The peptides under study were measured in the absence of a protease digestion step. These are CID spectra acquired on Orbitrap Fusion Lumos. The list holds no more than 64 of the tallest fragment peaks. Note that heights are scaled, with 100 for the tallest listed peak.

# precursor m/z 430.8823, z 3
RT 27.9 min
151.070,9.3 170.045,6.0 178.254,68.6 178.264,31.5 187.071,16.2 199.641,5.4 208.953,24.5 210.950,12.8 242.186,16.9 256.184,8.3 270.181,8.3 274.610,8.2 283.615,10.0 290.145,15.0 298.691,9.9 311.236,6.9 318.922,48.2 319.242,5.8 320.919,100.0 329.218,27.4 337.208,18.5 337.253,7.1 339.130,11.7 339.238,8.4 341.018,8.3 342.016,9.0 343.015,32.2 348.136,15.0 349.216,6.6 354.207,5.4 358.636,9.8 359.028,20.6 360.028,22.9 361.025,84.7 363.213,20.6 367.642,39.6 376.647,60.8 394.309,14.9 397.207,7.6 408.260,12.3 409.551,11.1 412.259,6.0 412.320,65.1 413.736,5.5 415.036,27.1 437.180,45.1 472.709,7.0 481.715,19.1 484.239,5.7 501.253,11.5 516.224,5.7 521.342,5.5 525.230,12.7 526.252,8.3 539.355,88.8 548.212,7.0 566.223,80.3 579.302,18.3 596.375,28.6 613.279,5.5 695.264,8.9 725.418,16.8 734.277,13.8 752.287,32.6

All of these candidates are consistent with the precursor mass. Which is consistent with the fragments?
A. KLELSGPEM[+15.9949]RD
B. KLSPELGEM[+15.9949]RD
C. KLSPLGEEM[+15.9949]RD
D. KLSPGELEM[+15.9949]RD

Answer: C
Tally of matched b and y ions: 10 for A, 12 for B, 20 for C and 12 for D.

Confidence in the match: 0.99
Identified fragments: 539.355 (b5) | 566.223 (y4) | 376.647 (y6++) | 437.180 (y3) | 367.642 (y6-H2O++) | 752.287 (y6) | 596.375 (b6) | 329.218 (b3) | 363.213 (b7++) | 481.715 (y8++) | 579.302 (b10++) | 242.186 (b2) | 725.418 (b7) | 187.071 (internal GE) | 290.145 (y2) | 348.136 (y5++) | 734.277 (y6-H2O) | 525.230 (y9++) | 408.260 (b4-H2O) | 339.130 (y5-H2O++) | 501.253 (b9++) | 409.551 (p-CH4SO+++) | 283.615 (y4++) | 298.691 (b6++) | 695.264 (y5) | 270.181 (b5++) | 526.252 (internal PLGEE) | 274.610 (y4-H2O++) | 397.207 (internal PLGE) | 472.709 (y8-H2O++) | 548.212 (y4-H2O) | 516.224 (y9-H2O++) | 521.342 (b5-H2O) | 354.207 (b7-H2O++)